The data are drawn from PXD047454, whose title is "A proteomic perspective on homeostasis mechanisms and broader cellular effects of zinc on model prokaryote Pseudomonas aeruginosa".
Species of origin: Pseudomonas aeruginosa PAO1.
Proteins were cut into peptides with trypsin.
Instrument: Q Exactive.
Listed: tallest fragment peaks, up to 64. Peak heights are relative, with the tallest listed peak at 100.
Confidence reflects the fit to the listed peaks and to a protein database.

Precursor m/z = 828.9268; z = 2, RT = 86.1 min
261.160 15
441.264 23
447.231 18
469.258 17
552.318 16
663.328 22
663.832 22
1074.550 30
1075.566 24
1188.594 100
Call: FLAHNGEINTITGNR 0.90
PTMs: none
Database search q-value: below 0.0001
From protein: Glutamate synthase [NADPH] large chain (gltB, Q9HUD5)
Position in protein: 237-251
Measured neutral mass: 1655.839 Da
Order not shown by the fragments: F1-L2, G6-I11, T12-R15
Labelled peaks:
| m/z | ion |
|---|---|
| 261.160 | b2+ |
| 441.264 | a4+ |
| 447.231 | y4+ |
| 469.258 | b4+ |
| 663.328 | y12++ |
| 663.832 | y12++ isotope |
| 1074.550 | y10+ |
| 1188.594 | y11+ |